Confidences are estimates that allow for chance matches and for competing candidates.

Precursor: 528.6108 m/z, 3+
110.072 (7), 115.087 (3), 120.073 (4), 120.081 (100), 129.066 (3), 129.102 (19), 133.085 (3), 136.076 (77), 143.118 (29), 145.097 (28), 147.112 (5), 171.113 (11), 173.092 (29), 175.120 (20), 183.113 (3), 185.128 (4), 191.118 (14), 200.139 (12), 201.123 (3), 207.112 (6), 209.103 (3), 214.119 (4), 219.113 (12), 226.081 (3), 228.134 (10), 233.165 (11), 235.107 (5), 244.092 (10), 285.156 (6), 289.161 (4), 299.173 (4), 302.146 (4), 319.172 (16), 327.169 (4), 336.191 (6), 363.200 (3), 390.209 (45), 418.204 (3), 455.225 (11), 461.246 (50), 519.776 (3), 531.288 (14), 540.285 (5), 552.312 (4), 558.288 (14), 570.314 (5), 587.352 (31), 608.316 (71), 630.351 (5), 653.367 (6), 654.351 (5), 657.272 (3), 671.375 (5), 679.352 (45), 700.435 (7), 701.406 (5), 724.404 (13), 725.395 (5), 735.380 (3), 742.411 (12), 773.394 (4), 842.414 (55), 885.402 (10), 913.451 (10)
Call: TATAVNLAYAFAASGR (confidence 99%)
Bonds covered: 10 of 15; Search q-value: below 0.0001; Precursor neutral mass: 1582.811 Da
Assigned peaks: 120.081 -> Imm-F, 136.076 -> Imm-Y, 608.316 -> y6, 842.414 -> y8, 461.246 -> y5, 679.352 -> y7, 390.209 -> y4, 143.118 -> internal AV-CO, 173.092 -> b2, 145.097 -> a2, 175.120 -> y1, 319.172 -> y3, 558.288 -> b6, 191.118 -> internal AF-CO, 724.404 -> b8-H2O, 200.139 -> internal NL-CO, 219.113 -> internal AF, 742.411 -> b8, 171.113 -> internal AV, 228.134 -> internal NL, 913.451 -> y9, 207.112 -> internal AY-CO, 653.367 -> b7-H2O, 285.156 -> internal AVN, 654.351 -> b7-NH3, 671.375 -> b7, 235.107 -> internal AY, 299.173 -> internal NLA, 302.146 -> y3-NH3, 214.119 -> internal VN, 327.169 -> b4-H2O, 185.128 -> internal LA

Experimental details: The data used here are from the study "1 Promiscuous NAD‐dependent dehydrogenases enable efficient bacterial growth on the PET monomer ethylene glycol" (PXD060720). The sample was obtained from Paracoccus denitrificans SD1. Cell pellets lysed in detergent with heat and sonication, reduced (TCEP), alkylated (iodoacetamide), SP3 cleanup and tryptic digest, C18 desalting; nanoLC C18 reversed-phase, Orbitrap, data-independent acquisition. Sample conditions: material: cells. Proteolysis: trypsin. Fragmentation was carried out by HCD, with Orbitrap Exploris 480 as the instrument.